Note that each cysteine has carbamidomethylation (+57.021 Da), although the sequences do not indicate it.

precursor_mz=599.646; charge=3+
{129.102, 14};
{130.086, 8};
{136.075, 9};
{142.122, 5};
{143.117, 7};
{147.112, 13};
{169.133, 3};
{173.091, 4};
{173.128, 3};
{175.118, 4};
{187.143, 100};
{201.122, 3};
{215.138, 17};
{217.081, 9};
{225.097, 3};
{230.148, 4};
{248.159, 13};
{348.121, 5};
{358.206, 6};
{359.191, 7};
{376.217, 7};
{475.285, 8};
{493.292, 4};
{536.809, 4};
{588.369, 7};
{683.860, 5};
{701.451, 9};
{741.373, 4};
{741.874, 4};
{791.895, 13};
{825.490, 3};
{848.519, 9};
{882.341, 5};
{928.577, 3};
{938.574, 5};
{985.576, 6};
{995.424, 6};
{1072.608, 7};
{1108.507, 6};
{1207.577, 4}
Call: TLTDMYSHFLLVQTK
Confidence: firm, 99%
Other candidates: none
Mods: none | Molecular formula: C82H129N19O24S | Backbone bonds with an ion: 12 of 14 | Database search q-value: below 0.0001 | Residues the ladder does not order: T1-L2, M5-Y6
Annotation: y1-H2O (129.102); y1-NH3 (130.086); imm(Y) (136.075); y1 (147.112); a2 (187.143); b2 (215.138); internal TD (217.081); internal SH (225.097); y2-H2O (230.148); y2 (248.159); internal TDM (348.121); y3-H2O (358.206); y3-NH3 (359.191); y3 (376.217); y4 (475.285); y8^2+ (493.292); y9^2+ (536.809); y5 (588.369); y11^2+ (683.860); y6 (701.451); y12^2+ (741.373); y12^2+ M+1 (741.874); y13^2+ (791.895); y7 (848.519); y8 (985.576); y9 (1072.608)

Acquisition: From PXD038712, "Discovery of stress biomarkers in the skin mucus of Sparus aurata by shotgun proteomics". This one is from Sparus aurata. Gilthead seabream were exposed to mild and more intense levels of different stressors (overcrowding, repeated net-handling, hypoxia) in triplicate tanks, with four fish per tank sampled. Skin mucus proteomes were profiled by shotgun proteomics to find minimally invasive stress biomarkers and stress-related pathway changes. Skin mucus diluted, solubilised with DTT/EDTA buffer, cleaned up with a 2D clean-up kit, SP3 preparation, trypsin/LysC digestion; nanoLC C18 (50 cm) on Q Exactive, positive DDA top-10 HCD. Conditions of this sample: material: skin mucus; treatment: hypoxia. Proteolysis: trypsin. Measurements were performed with Q Exactive as the instrument.